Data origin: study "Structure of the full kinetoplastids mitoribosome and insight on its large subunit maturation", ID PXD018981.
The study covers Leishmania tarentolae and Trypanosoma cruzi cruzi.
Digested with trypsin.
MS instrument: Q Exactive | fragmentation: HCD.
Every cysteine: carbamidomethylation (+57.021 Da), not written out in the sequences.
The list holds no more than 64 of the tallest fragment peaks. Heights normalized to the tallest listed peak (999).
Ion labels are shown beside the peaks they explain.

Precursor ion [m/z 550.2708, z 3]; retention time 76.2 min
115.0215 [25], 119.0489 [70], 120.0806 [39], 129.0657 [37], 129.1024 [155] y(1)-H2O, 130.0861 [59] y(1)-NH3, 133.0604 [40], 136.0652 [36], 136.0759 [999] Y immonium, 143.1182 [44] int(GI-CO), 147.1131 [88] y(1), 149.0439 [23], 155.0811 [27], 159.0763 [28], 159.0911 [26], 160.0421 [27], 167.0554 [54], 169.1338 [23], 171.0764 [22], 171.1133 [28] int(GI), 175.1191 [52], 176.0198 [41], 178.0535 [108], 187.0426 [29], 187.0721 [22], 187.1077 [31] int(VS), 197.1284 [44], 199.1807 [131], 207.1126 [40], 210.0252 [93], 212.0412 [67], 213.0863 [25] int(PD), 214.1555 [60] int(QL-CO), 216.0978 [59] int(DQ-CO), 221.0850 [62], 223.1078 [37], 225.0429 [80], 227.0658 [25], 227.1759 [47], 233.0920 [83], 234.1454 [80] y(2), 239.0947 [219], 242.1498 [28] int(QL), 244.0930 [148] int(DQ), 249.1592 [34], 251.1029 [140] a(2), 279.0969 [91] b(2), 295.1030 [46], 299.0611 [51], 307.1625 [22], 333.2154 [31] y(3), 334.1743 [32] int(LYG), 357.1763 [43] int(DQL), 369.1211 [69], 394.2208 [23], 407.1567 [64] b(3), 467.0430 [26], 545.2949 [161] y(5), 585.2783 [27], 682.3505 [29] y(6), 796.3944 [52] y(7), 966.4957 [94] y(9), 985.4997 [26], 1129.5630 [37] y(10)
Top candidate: YDQLYGINHPDVSK (very high)
Mods: none; Chemical formula: C74H109N19O24; Precursor mass error: +0.8 ppm; Backbone bonds with an ion: 10 of 13; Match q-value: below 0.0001; Species: Leishmania tarentolae; Neutral mass: 1647.791 Da; Stretches of unproven order: Y1-D2, G6-I7, P10-D11